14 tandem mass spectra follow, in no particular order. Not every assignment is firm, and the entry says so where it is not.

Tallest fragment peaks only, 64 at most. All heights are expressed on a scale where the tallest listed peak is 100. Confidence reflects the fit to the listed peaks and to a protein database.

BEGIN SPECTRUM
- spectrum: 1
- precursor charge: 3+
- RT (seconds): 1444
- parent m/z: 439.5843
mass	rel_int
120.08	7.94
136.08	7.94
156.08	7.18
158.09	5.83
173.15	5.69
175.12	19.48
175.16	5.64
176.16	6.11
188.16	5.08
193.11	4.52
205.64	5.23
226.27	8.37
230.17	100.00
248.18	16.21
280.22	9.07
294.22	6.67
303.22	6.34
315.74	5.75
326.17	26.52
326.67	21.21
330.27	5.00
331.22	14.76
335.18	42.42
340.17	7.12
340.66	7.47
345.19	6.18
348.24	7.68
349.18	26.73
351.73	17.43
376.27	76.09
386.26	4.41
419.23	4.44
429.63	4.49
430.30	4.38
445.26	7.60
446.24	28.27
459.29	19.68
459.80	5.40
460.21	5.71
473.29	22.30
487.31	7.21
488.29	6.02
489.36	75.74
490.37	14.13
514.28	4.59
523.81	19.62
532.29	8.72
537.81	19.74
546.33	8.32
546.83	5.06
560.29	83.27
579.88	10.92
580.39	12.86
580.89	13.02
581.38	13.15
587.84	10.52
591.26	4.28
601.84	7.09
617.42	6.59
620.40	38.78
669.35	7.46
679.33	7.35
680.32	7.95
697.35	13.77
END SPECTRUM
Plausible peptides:
* [+229.1629]-TN[+0.9840]NHMLK[+229.1629] (confidence 0.80)
* [+229.1629]-TNN[+0.9840]HMLK[+229.1629] (confidence 0.20)
Localization is not certain.
Fragment matches, taking the likeliest candidate: 376.27 [y1], 489.36 [y2], 620.40 [y3], 331.22 [b1], 446.24 [b2], 560.29 [b3], 697.35 [b4], 349.18 [b4++], 679.33 [b4-H2O], 680.32 [b4-NH3], 340.17 [b4-H2O++], 340.66 [b4-NH3++], 303.22 [a1], 532.29 [a3], 669.35 [a4], 230.17 [cleaved tag]

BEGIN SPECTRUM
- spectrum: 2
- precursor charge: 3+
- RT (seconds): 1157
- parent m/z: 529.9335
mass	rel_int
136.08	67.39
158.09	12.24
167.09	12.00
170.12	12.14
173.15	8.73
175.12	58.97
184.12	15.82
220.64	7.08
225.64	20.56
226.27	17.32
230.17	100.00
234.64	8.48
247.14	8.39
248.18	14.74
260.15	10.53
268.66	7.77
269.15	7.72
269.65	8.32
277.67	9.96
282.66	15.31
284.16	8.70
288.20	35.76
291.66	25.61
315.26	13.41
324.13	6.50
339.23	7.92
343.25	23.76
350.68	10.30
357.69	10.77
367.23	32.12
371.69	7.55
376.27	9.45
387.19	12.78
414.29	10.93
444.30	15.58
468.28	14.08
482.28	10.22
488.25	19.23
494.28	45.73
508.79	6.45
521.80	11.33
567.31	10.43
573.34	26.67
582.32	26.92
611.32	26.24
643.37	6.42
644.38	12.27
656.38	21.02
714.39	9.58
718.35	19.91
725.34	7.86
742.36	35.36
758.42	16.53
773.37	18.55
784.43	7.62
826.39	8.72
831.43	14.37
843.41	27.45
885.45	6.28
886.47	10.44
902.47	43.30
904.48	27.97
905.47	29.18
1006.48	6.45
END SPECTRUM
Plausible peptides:
* [+229.1629]-HTNYTMEH[+57.0215]IR (confidence 0.75)
Fragment matches: 175.12 [y1], 288.20 [y2], 482.28 [y3], 611.32 [y4], 742.36 [y5], 371.69 [y5++], 843.41 [y6], 1006.48 [y7], 367.23 [b1], 184.12 [b1++], 468.28 [b2], 234.64 [b2++], 582.32 [b3], 291.66 [b3++], 158.09 [y1-NH3], 725.34 [y5-NH3], 826.39 [y6-NH3], 225.64 [b2-H2O++], 282.66 [b3-H2O++], 339.23 [a1], 136.08 [imm(Y)], 230.17 [cleaved tag]

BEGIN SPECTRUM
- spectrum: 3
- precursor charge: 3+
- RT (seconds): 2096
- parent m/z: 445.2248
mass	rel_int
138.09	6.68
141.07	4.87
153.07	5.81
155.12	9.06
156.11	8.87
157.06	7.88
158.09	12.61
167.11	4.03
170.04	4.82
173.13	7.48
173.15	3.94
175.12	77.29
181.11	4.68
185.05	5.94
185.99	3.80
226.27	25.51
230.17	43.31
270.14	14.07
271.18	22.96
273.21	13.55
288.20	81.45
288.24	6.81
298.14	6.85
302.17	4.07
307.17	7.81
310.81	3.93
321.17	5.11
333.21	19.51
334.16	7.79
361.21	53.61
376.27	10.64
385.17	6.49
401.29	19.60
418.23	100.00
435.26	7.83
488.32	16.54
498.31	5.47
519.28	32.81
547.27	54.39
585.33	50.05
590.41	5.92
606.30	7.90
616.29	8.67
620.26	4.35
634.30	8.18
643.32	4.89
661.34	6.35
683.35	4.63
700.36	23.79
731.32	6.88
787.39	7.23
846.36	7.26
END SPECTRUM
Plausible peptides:
* [+229.1629]-MGESDD[-18.0106]SILR (confidence 0.85)
Residues whose order the peaks leave open: none
Fragment matches: 175.12 [y1], 288.20 [y2], 401.29 [y3], 488.32 [y4], 585.33 [y5], 700.36 [y6], 787.39 [y7], 361.21 [b1], 418.23 [b2], 547.27 [b3], 634.30 [b4], 846.36 [b6], 158.09 [y1-NH3], 271.18 [y2-NH3], 616.29 [b4-H2O], 731.32 [b5-H2O], 333.21 [a1], 519.28 [a3], 157.06 [int. D[-18.0106]S-CO], 185.05 [int. D[-18.0106]S], 298.14 [int. D[-18.0106]SI], 230.17 [cleaved tag]

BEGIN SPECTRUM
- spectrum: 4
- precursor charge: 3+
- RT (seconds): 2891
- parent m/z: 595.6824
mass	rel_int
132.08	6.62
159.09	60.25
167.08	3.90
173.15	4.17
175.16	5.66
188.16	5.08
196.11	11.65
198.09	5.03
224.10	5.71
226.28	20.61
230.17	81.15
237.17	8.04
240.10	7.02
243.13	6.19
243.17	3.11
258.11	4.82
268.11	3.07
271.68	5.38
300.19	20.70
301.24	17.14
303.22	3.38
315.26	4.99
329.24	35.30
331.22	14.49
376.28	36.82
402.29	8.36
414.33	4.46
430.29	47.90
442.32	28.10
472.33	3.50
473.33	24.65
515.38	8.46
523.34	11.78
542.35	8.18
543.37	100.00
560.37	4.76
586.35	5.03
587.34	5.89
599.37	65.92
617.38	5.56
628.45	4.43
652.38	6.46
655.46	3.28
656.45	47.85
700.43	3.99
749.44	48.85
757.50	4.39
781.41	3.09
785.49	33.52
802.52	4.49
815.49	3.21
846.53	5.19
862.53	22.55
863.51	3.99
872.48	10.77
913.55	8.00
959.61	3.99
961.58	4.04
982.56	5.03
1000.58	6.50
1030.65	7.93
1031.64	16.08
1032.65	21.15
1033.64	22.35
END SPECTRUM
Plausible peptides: not identified

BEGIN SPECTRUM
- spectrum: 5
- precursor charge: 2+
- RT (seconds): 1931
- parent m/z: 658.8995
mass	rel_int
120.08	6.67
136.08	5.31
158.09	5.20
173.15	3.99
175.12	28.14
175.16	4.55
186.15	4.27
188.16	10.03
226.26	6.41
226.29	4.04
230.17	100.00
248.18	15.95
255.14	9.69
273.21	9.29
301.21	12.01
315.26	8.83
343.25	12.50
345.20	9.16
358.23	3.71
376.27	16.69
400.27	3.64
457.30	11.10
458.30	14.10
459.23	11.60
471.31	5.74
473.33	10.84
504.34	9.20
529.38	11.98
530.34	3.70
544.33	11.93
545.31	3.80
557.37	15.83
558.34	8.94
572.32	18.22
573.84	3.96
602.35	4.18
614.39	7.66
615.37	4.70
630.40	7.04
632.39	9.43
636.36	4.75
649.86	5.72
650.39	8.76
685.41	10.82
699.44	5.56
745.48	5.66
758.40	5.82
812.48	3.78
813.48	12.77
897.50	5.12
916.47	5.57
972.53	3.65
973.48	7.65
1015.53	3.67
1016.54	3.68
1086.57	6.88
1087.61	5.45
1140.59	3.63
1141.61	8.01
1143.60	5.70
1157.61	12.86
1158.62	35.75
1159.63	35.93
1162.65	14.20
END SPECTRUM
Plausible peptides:
* [+229.1629]-N[+0.9840]NLIQQK[+229.1629] (confidence 0.90)
* [+229.1629]-DVQLQQK[+229.1629] (confidence 0.05)
More than one sequence is compatible with the scan.
Residues whose order the peaks leave open: none
Fragment matches, taking the likeliest candidate: 376.27 [y1], 504.34 [y2], 632.39 [y3], 745.48 [y4], 345.20 [b1], 459.23 [b2], 572.32 [b3], 685.41 [b4], 813.48 [b5], 615.37 [y3-NH3], 544.33 [a3], 650.39 [p-NH3++], 230.17 [cleaved tag]

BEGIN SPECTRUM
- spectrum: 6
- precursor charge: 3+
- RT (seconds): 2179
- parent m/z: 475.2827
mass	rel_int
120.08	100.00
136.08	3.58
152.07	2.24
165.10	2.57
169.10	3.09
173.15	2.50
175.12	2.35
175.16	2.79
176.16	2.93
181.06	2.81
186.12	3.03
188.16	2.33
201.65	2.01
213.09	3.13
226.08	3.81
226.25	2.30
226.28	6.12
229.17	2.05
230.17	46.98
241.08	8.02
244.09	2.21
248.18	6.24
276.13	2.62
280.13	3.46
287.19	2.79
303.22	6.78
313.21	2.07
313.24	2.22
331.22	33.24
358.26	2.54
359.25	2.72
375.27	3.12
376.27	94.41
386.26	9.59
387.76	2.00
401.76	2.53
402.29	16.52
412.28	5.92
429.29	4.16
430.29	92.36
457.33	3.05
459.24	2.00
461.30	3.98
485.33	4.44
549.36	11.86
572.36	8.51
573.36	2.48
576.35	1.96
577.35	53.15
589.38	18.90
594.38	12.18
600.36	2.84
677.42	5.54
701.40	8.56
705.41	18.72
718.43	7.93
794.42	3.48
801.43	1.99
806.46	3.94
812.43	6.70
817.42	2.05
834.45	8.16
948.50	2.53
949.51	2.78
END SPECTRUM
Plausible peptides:
* [+229.1629]-TVFQENVK[+229.1629] as its M+1 isotope (confidence 0.99)
Residues whose order the peaks leave open: none
Fragment matches: 376.27 [y1], 589.38 [y3], 718.43 [y4], 331.22 [b1], 430.29 [b2], 577.35 [b3], 705.41 [b4], 834.45 [b5], 948.50 [b6], 359.25 [y1-NH3], 457.33 [y2-H2O], 572.36 [y3-NH3], 701.40 [y4-NH3], 412.28 [b2-H2O], 817.42 [b5-NH3], 303.22 [a1], 402.29 [a2], 549.36 [a3], 677.42 [a4], 806.46 [a5], 226.08 [int. EN-H2O], 244.09 [int. EN], 276.13 [int. FQ], 120.08 [imm(F)], 230.17 [cleaved tag], 949.51 [b6 isotope]

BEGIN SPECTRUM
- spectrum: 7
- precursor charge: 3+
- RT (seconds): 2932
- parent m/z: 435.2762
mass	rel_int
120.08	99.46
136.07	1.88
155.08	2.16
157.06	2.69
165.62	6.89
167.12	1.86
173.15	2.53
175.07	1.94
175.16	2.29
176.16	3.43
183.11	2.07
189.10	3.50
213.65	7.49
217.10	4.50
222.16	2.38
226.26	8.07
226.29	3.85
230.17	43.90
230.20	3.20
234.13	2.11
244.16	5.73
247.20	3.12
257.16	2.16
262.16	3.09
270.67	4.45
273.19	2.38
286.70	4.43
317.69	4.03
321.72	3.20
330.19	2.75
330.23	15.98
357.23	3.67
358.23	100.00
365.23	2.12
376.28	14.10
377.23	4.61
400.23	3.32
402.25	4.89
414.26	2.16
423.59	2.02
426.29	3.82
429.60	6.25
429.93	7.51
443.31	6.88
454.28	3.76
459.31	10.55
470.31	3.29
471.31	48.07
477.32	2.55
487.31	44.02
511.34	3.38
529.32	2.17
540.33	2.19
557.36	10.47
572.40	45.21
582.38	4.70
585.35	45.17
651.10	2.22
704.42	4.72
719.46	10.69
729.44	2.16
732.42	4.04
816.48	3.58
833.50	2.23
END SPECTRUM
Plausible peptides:
* [+229.1629]-QLNFLT[-18.0106]K[+229.1629] (confidence 0.80)
Fragment matches: 376.28 [y1], 459.31 [y2], 572.40 [y3], 286.70 [y3++], 719.46 [y4], 358.23 [b1], 471.31 [b2], 585.35 [b3], 732.42 [b4], 816.48 [y5-NH3], 454.28 [b2-NH3], 330.23 [a1], 443.31 [a2], 557.36 [a3], 704.42 [a4], 429.60 [p-NH3+++], 120.08 [imm(F)], 230.17 [cleaved tag], 429.93 [p-NH3+++ isotope]

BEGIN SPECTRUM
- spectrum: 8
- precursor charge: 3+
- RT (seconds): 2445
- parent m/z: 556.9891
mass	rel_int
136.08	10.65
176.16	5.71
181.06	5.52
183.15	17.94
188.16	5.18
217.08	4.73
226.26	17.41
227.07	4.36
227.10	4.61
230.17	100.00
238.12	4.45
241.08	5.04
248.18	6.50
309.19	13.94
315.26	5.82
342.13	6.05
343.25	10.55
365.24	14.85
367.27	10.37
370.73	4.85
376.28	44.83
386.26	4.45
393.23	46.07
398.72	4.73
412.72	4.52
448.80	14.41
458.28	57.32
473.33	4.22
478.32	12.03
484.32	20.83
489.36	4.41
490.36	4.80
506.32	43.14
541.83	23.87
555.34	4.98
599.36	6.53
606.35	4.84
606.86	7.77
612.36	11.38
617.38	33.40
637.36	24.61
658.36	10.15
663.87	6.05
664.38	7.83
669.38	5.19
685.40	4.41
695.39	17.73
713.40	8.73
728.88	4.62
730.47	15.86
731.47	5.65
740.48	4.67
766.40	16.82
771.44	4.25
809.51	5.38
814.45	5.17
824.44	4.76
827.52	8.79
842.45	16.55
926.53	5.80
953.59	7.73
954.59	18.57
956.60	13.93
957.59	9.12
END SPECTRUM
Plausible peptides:
* [+229.1629]-LDPGTEPLGTT[-18.0106]K[+229.1629] (confidence 0.45)
* [+229.1629]-LDPGTEPLGT[-18.0106]TK[+229.1629] (confidence 0.45)
Localization is not certain.
Fragment matches, taking the likeliest candidate: 376.28 [y1], 617.38 [y4], 309.19 [y4++], 730.47 [y5], 827.52 [y6], 606.35 [y10++], 663.87 [y11++], 343.25 [b1], 458.28 [b2], 555.34 [b3], 612.36 [b4], 713.40 [b5], 842.45 [b6], 599.36 [y4-H2O], 809.51 [y6-H2O], 695.39 [b5-H2O], 824.44 [b6-H2O], 315.26 [a1], 814.45 [a6], 230.17 [cleaved tag]

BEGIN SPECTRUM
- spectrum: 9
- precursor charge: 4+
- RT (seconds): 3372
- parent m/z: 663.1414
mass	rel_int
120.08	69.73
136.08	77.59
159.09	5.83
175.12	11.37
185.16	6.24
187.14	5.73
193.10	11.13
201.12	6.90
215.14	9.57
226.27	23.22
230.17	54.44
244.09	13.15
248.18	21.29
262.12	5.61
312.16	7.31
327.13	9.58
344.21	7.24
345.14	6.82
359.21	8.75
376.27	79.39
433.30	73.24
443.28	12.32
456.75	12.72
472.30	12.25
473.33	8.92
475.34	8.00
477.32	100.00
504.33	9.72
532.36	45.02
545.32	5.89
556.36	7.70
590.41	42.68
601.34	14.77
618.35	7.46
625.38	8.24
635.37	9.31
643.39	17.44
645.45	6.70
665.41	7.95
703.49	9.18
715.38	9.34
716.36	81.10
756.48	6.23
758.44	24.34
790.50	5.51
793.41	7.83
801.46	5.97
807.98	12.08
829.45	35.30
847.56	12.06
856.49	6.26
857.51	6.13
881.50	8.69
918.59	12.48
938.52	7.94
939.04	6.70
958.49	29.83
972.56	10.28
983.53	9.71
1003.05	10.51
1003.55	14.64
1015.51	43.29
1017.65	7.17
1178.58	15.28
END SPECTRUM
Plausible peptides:
* [+229.1629]-NVLSLTN[+0.9840]K[+229.1629]GEVFNELVGK[+229.1629] (confidence 0.98)
Residues whose order the peaks leave open: G9-E10
Fragment matches: 376.27 [y1], 433.30 [y2], 532.36 [y3], 645.45 [y4], 344.21 [b1], 443.28 [b2], 556.36 [b3], 643.39 [b4], 756.48 [b5], 857.51 [b6], 972.56 [b7], 665.41 [b8++], 758.44 [b10++], 807.98 [b11++], 881.50 [b12++], 938.52 [b13++], 1003.05 [b14++], 939.04 [y13-NH3++], 625.38 [b4-H2O], 120.08 [imm(F)], 230.17 [cleaved tag], 1003.55 [b14++ isotope]

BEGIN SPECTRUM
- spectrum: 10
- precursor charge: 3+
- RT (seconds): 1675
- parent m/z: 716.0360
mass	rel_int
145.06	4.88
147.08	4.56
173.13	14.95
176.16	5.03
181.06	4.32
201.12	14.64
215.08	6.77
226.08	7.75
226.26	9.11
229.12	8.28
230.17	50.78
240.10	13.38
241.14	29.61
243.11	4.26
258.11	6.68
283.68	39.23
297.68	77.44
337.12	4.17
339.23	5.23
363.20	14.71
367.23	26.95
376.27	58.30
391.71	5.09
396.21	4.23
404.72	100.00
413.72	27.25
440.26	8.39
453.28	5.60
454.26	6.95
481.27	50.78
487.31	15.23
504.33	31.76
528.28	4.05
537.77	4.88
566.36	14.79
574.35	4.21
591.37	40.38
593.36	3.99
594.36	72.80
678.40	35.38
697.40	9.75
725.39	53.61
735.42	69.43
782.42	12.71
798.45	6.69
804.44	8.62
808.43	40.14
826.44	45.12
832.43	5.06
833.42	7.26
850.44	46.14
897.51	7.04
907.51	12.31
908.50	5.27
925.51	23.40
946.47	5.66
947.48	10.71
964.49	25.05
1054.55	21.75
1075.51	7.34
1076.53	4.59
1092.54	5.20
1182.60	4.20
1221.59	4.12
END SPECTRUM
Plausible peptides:
* [+229.1629]-HNLMTVEQNN[+0.9840]GSSQK[+229.1629] (confidence 0.98)
Residues whose order the peaks leave open: none
Fragment matches: 376.27 [y1], 504.33 [y2], 591.37 [y3], 678.40 [y4], 735.42 [y5], 850.44 [y6], 964.49 [y7], 1092.54 [y8], 1221.59 [y9], 833.42 [y13++], 367.23 [b1], 481.27 [b2], 241.14 [b2++], 594.36 [b3], 297.68 [b3++], 725.39 [b4], 363.20 [b4++], 826.44 [b5], 413.72 [b5++], 925.51 [b6], 1054.55 [b7], 1182.60 [b8], 487.31 [y2-NH3], 832.43 [y6-H2O], 1075.51 [y8-NH3], 537.77 [y8-H2O++], 808.43 [b5-H2O], 404.72 [b5-H2O++], 907.51 [b6-H2O], 454.26 [b6-H2O++], 339.23 [a1], 453.28 [a2], 566.36 [a3], 697.40 [a4], 798.45 [a5], 897.51 [a6], 145.06 [int. GS], 173.13 [int. TV-CO], 201.12 [int. TV], 229.12 [int. VE], 240.10 [int. EQ-H2O], 243.11 [int. QN], 258.11 [int. EQ], 230.17 [cleaved tag]

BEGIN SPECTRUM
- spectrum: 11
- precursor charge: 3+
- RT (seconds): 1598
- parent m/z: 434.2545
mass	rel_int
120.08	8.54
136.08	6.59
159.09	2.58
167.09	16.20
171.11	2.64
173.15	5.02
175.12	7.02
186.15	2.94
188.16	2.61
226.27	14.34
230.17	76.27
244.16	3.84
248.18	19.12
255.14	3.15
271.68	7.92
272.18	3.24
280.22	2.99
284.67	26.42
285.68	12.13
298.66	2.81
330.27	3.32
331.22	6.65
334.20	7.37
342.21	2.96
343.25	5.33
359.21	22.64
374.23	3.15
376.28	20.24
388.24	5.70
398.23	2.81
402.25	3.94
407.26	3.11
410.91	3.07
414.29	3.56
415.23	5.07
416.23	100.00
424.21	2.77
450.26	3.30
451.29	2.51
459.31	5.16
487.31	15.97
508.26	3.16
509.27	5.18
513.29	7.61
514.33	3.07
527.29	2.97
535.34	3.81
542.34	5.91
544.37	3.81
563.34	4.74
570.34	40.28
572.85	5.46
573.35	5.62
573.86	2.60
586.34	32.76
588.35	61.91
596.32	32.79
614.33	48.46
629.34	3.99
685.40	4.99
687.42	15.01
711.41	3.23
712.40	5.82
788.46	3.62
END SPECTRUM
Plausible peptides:
* [+229.1629]-EGPTVET[-18.0106]K[+229.1629] (confidence 0.80)
* [+229.1629]-EGPTVE[-18.0106]TK[+229.1629] (confidence 0.10)
Localization is not certain.
Fragment matches, taking the likeliest candidate: 376.28 [y1], 459.31 [y2], 588.35 [y3], 687.42 [y4], 788.46 [y5], 359.21 [b1], 416.23 [b2], 513.29 [b3], 614.33 [b4], 570.34 [y3-H2O], 285.68 [y3-H2O++], 398.23 [b2-H2O], 596.32 [b4-H2O], 331.22 [a1], 388.24 [a2], 586.34 [a4], 230.17 [cleaved tag]

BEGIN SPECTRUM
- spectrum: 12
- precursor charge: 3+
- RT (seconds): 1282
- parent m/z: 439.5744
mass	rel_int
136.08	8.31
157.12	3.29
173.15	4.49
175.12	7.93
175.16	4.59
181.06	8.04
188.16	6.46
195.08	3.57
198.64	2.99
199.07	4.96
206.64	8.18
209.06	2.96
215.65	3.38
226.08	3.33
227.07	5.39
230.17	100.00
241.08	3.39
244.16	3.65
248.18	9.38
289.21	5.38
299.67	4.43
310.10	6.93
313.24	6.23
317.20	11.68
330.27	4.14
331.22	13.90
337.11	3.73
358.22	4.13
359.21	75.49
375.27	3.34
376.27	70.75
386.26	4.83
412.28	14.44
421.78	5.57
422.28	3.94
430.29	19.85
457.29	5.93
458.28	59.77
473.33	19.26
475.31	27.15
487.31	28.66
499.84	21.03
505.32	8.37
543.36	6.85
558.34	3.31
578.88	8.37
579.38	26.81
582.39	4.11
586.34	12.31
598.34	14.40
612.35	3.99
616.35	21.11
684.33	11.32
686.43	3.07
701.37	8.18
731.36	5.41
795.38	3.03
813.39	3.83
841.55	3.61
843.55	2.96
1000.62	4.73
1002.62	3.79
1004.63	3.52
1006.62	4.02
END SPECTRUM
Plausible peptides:
* [+229.1629]-EVQDE[-18.0106]EK[+229.1629] (confidence 0.60)
* [+229.1629]-EVQDEE[-18.0106]K[+229.1629] (confidence 0.30)
Localization is not certain.
Fragment matches, taking the likeliest candidate: 376.27 [y1], 505.32 [y2], 616.35 [y3], 359.21 [b1], 458.28 [b2], 586.34 [b3], 701.37 [b4], 487.31 [y2-H2O], 244.16 [y2-H2O++], 598.34 [y3-H2O], 299.67 [y3-H2O++], 331.22 [a1], 430.29 [a2], 558.34 [a3], 199.07 [int. DE[-18.0106]-CO], 209.06 [int. DE[-18.0106]-H2O], 227.07 [int. DE[-18.0106]], 241.08 [int. E[-18.0106]E], 230.17 [cleaved tag]

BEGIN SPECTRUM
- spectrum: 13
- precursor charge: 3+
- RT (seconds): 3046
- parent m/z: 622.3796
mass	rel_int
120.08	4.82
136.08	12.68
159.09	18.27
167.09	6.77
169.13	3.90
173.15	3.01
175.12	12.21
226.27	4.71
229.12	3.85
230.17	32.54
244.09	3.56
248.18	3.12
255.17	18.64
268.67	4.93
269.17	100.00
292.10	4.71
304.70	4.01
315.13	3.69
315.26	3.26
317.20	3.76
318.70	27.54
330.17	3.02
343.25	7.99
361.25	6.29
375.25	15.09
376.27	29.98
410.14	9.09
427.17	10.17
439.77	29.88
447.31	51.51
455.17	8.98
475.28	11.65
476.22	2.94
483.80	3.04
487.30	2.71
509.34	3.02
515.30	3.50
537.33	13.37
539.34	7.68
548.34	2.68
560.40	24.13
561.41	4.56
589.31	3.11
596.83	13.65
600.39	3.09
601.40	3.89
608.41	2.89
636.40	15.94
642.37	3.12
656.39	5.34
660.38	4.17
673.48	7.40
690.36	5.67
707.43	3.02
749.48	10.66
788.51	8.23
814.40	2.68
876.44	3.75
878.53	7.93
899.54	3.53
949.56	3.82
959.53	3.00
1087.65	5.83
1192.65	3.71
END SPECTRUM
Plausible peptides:
* [+229.1629]-IH[+57.0215]VLEAQDLIAK[+229.1629] (confidence 0.90)
Residues whose order the peaks leave open: none
Fragment matches: 376.27 [y1], 447.31 [y2], 560.40 [y3], 673.48 [y4], 788.51 [y5], 343.25 [b1], 537.33 [b2], 269.17 [b2++], 636.40 [b3], 318.70 [b3++], 749.48 [b4], 375.25 [b4++], 878.53 [b5], 439.77 [b5++], 949.56 [b6], 475.28 [b6++], 1192.65 [b8], 596.83 [b8++], 899.54 [y6-NH3], 656.39 [y10-NH3++], 315.26 [a1], 509.34 [a2], 608.41 [a3], 229.12 [int. DL], 244.09 [int. QD], 315.13 [int. AQD], 230.17 [cleaved tag]

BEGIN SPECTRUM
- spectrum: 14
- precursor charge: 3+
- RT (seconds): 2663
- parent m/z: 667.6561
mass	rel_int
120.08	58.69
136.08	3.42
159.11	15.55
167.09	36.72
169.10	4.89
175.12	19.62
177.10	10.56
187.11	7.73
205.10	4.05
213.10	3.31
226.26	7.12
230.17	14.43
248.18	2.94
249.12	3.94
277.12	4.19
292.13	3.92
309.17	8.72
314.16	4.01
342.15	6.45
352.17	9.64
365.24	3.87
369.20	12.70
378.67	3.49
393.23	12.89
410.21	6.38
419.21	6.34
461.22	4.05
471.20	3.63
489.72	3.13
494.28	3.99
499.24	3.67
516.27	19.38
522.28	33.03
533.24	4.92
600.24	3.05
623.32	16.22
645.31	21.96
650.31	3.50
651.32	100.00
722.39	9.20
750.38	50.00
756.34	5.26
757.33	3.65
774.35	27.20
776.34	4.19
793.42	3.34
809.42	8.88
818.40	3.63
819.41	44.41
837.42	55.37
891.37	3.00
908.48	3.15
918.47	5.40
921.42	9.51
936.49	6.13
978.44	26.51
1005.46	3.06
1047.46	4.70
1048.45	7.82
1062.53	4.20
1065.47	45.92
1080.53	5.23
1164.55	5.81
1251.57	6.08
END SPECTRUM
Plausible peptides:
* [+229.1629]-YEEVSVSGFEEFH[+57.0215]R (confidence 0.90)
Residues whose order the peaks leave open: none
Fragment matches: 175.12 [y1], 369.20 [y2], 516.27 [y3], 645.31 [y4], 774.35 [y5], 921.42 [y6], 461.22 [y6++], 978.44 [y7], 489.72 [y7++], 1065.47 [y8], 533.24 [y8++], 1164.55 [y9], 1251.57 [y10], 393.23 [b1], 522.28 [b2], 651.32 [b3], 750.38 [b4], 837.42 [b5], 936.49 [b6], 1080.53 [b8], 352.17 [y2-NH3], 499.24 [y3-NH3], 314.16 [y4-H2O++], 756.34 [y5-H2O], 378.67 [y5-H2O++], 1047.46 [y8-H2O], 1048.45 [y8-NH3], 819.41 [b5-H2O], 918.47 [b6-H2O], 1062.53 [b8-H2O], 365.24 [a1], 494.28 [a2], 623.32 [a3], 722.39 [a4], 809.42 [a5], 159.11 [int. VS-CO], 169.10 [int. VS-H2O], 177.10 [int. GF-CO], 187.11 [int. VS], 205.10 [int. GF], 249.12 [int. FE-CO], 277.12 [int. FE], 292.13 [int. SGF], 342.15 [int. FH[+57.0215]], 471.20 [int. EFH[+57.0215]], 600.24 [int. EEFH[+57.0215]], 120.08 [imm(F)], 136.08 [imm(Y)], 230.17 [cleaved tag]

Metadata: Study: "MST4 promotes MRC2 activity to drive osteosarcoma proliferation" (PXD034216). Organism of origin: Homo sapiens. Experimental condition: strain: SaOS-2; material: osteosarcoma cells; tmt mix: MST4 overexpression and empty vector control, three replicates each. Protease for the digest: trypsin. Instrument and fragmentation method: Orbitrap Fusion, HCD.